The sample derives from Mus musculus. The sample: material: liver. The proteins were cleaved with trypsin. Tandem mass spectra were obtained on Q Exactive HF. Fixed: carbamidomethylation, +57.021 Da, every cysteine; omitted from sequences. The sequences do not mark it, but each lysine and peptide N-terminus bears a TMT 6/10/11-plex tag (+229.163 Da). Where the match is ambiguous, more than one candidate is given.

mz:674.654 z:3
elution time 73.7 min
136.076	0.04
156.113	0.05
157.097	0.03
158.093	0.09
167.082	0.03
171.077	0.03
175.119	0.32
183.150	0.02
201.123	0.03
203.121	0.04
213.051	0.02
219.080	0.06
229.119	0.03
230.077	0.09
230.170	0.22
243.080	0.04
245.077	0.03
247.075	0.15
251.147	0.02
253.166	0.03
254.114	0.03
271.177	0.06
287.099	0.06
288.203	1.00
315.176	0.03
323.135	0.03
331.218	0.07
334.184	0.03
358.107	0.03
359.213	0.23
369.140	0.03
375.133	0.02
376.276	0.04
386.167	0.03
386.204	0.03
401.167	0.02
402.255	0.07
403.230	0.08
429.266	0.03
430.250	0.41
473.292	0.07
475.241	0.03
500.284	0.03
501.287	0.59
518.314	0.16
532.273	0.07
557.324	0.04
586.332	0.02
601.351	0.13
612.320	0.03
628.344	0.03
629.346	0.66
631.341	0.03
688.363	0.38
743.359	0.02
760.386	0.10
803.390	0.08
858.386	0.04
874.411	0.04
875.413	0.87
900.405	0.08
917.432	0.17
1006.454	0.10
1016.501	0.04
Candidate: EAAQMDMVNDGVEDLR
Conf.: near certain
Modified residues: only the fixed ones
Elemental formula: C79[13C]4H137N22[15N]O31S2
Explained intensity: 88%
Backbone bonds with an ion: 15 of 15
Neutral mass: 2020.940 Da
Stretches of unproven order: none
Labelled peaks:
157.097,internal-GV
158.093,y1-17
175.119,y1
201.123,internal-VE-28
219.080,internal-MD-28
229.119,internal-VE
230.077,internal-ND
230.170,tag ion
245.077,internal-ED
247.075,internal-MD
271.177,y2-17
287.099,internal-NDG
288.203,y2
331.218,a1
359.213,b1
375.133,internal-QMD
386.167,internal-VNDG
386.204,y3-17
401.167,internal-DGVE
402.255,a2
403.230,y3
430.250,b2
473.292,a3
501.287,b3
532.273,y4
601.351,a4
612.320,b4-17
629.346,b4
631.341,y5
688.363,y6
743.359,b5-17
760.386,b5
803.390,y7
858.386,b6-17
875.413,b6
900.405,y8-17
917.432,y8
1006.454,b7
1016.501,y9